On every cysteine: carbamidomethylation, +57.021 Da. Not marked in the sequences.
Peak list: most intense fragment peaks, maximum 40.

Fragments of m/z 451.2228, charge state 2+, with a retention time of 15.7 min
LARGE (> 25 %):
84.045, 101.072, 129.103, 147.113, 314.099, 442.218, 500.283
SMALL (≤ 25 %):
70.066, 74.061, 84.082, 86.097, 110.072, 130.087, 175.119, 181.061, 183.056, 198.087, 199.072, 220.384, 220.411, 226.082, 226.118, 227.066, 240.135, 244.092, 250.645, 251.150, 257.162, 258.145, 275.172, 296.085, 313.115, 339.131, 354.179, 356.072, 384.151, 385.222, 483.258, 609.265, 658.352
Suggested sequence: QDSAPQQK - 0.99
Modifications: none
Precursor error: +1.0 ppm
Bonds covered: 4 of 7
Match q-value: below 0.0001
From protein: Transcription factor BTF3 (uncNacbeta, Q9VPR2)
Location: 488-495
Protein's organism: Drosophila melanogaster
Precursor neutral mass: 900.431 Da
Interpreted peaks:
147.113  y1
275.172  y2
500.283  y4
250.645  y4^2
658.352  y6
244.092  b2
129.103  y1-H2O
130.087  y1-NH3
257.162  y2-H2O
258.145  y2-NH3
385.222  y3-H2O
483.258  y4-NH3
226.082  b2-H2O
227.066  b2-NH3
313.115  b3-H2O
314.099  b3-NH3
384.151  b4-H2O
609.265  b6-H2O
101.072  a1
442.218  precursor-H2O^2
226.118  internal-PQ
354.179  internal-PQQ
70.066  imm. P
84.045  imm. Q-NH3
84.082  imm. K-NH3

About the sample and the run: Species sampled: Drosophila melanogaster. Experimental condition: material: flight muscle. The proteins underwent trypsin digestion. The instrument was Q Exactive HF, and the fragmentation method was HCD.